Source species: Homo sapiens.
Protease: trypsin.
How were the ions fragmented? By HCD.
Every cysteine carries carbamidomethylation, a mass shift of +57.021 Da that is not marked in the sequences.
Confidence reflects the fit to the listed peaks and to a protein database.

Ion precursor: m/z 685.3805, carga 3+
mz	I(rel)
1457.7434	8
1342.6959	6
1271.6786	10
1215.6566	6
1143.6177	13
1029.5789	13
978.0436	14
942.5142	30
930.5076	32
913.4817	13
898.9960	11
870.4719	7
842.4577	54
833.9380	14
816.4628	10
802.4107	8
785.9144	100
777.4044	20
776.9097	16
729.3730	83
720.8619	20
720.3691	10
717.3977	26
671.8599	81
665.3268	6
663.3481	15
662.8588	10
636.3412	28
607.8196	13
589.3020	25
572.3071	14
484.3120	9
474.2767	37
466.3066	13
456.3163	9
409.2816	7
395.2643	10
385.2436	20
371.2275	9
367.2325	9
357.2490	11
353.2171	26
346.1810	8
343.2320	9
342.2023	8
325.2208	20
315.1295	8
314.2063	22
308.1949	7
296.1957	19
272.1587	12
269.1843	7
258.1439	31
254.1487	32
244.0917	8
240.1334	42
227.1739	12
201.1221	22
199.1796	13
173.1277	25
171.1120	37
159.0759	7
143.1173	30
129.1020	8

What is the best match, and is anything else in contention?
VASLLIDAGANVNVKDRNGK (99%)

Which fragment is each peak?
129.1020 y1-H2O; 143.1173 a2; 159.0759 int. AS; 171.1120 b2; 173.1277 int. SL-CO; 199.1796 int. LL-CO; 201.1221 int. SL; 227.1739 int. LL; 240.1334 b3-H2O; 244.0917 int. DAG; 254.1487 int. ASL-H2O; 258.1439 b3; 272.1587 int. ASL; 296.1957 int. SLL-H2O; 314.2063 int. SLL; 315.1295 int. DAGA; 342.2023 int. LID; 343.2320 a4; 353.2171 b4-H2O; 371.2275 b4; 385.2436 int. ASLL; 456.3163 a5; 474.2767 y4; 484.3120 b5; 572.3071 y10++; 589.3020 y5; 636.3412 y12++; 662.8588 y13-H2O++; 663.3481 y13-NH3++; 671.8599 y13++; 717.3977 y6; 720.3691 y14-H2O++; 720.8619 y14-NH3++; 729.3730 y14++; 776.9097 y15-H2O++; 777.4044 y15-NH3++; 785.9144 y15++; 816.4628 y7; 833.9380 y16-NH3++; 842.4577 y16++; 898.9960 y17++; 913.4817 y8-NH3; 930.5076 y8; 942.5142 y18++; 1029.5789 y9; 1143.6177 y10; 1271.6786 y12; 1457.7434 y14

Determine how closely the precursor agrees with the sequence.
Compared with the calculated m/z (685.3833), the error amounts to -4.1 ppm.